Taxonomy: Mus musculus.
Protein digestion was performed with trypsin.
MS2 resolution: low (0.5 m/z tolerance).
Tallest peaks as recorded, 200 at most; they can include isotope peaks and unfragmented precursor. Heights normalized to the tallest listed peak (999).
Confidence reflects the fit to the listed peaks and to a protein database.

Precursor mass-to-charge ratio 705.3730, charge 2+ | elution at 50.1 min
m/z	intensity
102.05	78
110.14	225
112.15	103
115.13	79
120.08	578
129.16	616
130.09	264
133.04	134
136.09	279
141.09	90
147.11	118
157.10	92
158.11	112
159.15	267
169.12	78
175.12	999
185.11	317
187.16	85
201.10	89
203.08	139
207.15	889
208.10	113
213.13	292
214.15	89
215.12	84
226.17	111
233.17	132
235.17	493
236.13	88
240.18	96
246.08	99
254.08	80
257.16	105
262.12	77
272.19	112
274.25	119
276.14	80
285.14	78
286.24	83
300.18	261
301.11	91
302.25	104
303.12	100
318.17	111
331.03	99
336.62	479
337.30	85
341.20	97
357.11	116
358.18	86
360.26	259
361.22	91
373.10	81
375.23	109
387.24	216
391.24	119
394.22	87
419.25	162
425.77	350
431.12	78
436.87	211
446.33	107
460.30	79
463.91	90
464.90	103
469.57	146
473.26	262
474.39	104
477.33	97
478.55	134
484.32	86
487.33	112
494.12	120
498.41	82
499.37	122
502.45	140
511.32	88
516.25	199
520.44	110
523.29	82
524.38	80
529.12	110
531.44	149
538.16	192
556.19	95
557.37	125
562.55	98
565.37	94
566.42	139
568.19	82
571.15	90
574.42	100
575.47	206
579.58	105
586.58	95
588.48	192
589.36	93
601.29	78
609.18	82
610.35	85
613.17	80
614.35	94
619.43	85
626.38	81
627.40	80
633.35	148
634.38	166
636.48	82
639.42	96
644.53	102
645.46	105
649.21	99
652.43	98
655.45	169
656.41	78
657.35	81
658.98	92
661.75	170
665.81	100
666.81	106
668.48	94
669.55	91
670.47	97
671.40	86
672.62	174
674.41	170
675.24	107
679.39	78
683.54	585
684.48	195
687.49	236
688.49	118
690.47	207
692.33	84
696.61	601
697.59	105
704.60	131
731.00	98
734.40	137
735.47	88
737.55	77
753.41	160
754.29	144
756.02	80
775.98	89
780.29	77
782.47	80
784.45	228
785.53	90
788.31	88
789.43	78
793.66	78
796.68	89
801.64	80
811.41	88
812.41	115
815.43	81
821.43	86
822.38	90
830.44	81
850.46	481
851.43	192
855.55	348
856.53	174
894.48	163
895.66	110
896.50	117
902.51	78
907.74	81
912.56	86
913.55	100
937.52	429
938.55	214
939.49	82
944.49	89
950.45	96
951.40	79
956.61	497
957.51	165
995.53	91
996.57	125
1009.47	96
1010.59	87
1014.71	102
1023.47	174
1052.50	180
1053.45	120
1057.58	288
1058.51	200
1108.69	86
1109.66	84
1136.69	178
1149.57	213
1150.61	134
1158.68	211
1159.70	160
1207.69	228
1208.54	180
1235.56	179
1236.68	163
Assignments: 175.12 y1, 272.19 y2, 473.26 y4, 226.17 b2, 850.46 b8, 425.77 b8^2, 937.52 b9, 1235.56 b12, 157.10 y1-H2O, 158.11 y1-NH3, 254.08 y2-H2O, 523.29 b5-H2O, 734.40 b7-NH3, 696.61 prec-H2O^2, 474.39 y4 13C, 938.55 b9 13C, 1236.68 b12 13C
Candidate: KPAEDLPVSSNPR
Confidence: toss-up, 60%
Observed mass: 1408.731 Da